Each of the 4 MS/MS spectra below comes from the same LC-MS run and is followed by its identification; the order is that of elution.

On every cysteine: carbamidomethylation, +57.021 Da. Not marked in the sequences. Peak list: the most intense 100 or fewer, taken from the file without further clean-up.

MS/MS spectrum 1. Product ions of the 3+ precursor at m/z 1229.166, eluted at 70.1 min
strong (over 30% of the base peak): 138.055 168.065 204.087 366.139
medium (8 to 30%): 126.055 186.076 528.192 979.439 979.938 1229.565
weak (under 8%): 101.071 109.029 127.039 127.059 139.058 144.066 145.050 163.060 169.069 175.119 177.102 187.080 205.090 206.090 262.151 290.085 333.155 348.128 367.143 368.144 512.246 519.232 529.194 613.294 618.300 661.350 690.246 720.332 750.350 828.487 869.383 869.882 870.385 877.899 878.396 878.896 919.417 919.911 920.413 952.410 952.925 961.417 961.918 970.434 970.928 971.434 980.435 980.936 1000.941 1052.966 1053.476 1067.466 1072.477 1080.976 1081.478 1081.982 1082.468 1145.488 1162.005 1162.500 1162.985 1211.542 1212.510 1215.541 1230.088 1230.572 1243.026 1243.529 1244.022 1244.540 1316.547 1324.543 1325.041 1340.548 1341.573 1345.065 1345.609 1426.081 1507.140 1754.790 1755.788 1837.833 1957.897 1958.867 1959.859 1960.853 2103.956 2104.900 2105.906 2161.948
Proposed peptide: GFQWVTGDNHTSYSR carrying about 1931 Da of N-glycan of unsettled composition
Confidence: 0.90
Peaks accounted for:
101.071 immonium Q
138.055 HexNAc fragment
139.058 HexNAc fragment M+1
144.066 HexNAc fragment
168.065 HexNAc-2H2O
169.069 HexNAc-2H2O M+1
186.076 HexNAc-H2O
187.080 HexNAc-H2O M+1
204.087 HexNAc
205.090 HexNAc M+1
366.139 HexHexNAc
367.143 HexHexNAc M+1
368.144 HexHexNAc M+2
512.246 y4
528.192 Hex2HexNAc
529.194 Hex2HexNAc M+1
618.300 b5
877.899 Y0++
878.396 Y0++ M+1
878.896 Y0++ M+2
979.439 y8
980.435 y8 M+1
1080.976 Y2++
1081.478 Y2++ M+1
1081.982 Y2++ M+2
1162.005 Y3++
1162.500 Y3++ M+1
1243.026 Y4++
1243.529 b11
1244.540 b11 M+1
1957.897 Y1

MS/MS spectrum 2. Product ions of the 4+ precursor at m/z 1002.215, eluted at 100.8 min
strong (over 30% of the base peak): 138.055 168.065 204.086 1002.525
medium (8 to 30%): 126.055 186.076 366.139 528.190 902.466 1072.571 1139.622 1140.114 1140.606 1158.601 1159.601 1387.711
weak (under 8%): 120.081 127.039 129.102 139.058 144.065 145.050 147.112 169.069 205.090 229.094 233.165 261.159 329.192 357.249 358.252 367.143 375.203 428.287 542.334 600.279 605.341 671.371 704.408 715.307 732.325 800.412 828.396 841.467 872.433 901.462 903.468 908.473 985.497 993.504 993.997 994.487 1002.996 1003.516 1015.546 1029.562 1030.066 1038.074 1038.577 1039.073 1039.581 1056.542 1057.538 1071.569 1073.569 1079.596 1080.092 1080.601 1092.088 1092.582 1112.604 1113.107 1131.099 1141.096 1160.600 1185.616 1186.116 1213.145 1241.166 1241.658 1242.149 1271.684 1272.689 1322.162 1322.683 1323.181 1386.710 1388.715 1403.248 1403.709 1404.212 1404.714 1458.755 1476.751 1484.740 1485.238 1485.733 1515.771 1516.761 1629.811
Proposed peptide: FLFKN[+1930.6923]QTLELHVLYGPR
Confidence: 0.90
Elemental formula: C173H273N29O78
Peaks accounted for:
120.081 immonium F
138.055 HexNAc fragment
139.058 HexNAc fragment M+1
144.065 HexNAc fragment
168.065 HexNAc-2H2O
169.069 HexNAc-2H2O M+1
186.076 HexNAc-H2O
204.086 HexNAc
205.090 HexNAc M+1
233.165 a2
261.159 b2
329.192 y3
366.139 HexHexNAc
367.143 HexHexNAc M+1
528.190 Hex2HexNAc
605.341 y5
704.408 y6
841.467 y7
1038.074 Y0++
1038.577 Y0++ M+1
1039.073 Y0++ M+2
1039.581 Y0++ M+3
1139.622 Y1++
1140.114 Y1++ M+1

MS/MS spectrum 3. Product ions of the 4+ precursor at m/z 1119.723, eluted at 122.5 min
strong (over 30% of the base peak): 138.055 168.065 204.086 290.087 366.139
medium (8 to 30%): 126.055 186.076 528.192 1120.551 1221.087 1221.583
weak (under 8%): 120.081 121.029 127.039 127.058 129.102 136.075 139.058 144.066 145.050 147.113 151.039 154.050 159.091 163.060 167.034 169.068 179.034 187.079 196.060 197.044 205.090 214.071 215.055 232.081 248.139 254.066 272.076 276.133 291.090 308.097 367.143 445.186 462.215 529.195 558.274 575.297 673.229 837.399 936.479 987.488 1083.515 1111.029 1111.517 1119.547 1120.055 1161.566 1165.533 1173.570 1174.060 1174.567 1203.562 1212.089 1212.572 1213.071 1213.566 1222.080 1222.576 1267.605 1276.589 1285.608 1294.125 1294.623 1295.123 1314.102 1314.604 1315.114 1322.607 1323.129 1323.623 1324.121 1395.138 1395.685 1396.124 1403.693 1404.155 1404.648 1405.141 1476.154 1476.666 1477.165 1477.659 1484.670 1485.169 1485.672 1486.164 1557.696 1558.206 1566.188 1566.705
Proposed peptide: QFWIFDVQNPDDVAKN[+2237.7827]SSK
Confidence: 0.90
Elemental formula: C186H287N31O95
Peaks accounted for:
120.081 immonium F
129.102 y1-H2O
138.055 HexNAc fragment
139.058 HexNAc fragment M+1
144.066 HexNAc fragment
147.113 y1
159.091 immonium W
168.065 HexNAc-2H2O
169.068 HexNAc-2H2O M+1
186.076 HexNAc-H2O
187.079 HexNAc-H2O M+1
204.086 HexNAc
205.090 HexNAc M+1
248.139 a2
276.133 b2
290.087 NeuGc-H2O
291.090 NeuGc-H2O M+1
308.097 NeuGc
366.139 HexHexNAc
367.143 HexHexNAc M+1
445.186 b3-NH3
462.215 b3
528.192 Hex2HexNAc
529.195 Hex2HexNAc M+1
558.274 b4-NH3
575.297 b4
837.399 b6
936.479 b7
1221.087 Y1++
1221.583 Y1++ M+1
1222.080 Y1++ M+2
1222.576 Y1++ M+3
1285.608 y12-NH3
1294.125 Y1+Fuc++
1294.623 Y1+Fuc++ M+1
1295.123 Y1+Fuc++ M+2
1322.607 Y2++
1484.670 Y4++
1485.169 Y4++ M+1
1485.672 Y4++ M+2
1486.164 Y4++ M+3

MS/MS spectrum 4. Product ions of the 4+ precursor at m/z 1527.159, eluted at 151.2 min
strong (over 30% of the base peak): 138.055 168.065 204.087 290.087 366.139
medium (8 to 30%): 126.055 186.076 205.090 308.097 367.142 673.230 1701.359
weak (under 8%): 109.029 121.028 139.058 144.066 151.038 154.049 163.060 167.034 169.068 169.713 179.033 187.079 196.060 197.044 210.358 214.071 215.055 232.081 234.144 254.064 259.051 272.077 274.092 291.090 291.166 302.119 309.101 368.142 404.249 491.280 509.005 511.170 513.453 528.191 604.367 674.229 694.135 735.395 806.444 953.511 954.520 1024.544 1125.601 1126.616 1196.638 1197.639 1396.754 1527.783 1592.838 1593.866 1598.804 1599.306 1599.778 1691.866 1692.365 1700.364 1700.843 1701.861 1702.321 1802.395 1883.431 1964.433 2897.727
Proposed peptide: ELVHQSN[+2908.9848]TSNIFFSPVSIATAFAMLSLGSK
Confidence: 0.90
Elemental formula: C253H402N44O126S
Peaks accounted for:
138.055 HexNAc fragment
139.058 HexNAc fragment M+1
144.066 HexNAc fragment
168.065 HexNAc-2H2O
169.068 HexNAc-2H2O M+1
186.076 HexNAc-H2O
187.079 HexNAc-H2O M+1
204.087 HexNAc
205.090 HexNAc M+1
234.144 y2
290.087 NeuGc-H2O
291.090 NeuGc-H2O M+1
291.166 y3
308.097 NeuGc
309.101 NeuGc M+1
366.139 HexHexNAc
367.142 HexHexNAc M+1
368.142 HexHexNAc M+2
404.249 y4
491.280 y5
528.191 Hex2HexNAc
604.367 y6
735.395 y7
806.444 y8
953.511 y9
954.520 y9 M+1
1024.544 y10
1125.601 y11
1196.638 y12
1197.639 y12 M+1
1396.754 y14
1598.804 Y0++
1599.306 Y0++ M+1
1700.364 Y1++

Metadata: The sample was taken from Mus musculus. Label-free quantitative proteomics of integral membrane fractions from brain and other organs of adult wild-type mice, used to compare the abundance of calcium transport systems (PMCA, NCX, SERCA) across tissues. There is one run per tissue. Sample details: genotype: wild type; material: lung; extract: integral membrane fraction (carbonate-extracted); time: adult. Enzyme used for proteolysis: trypsin.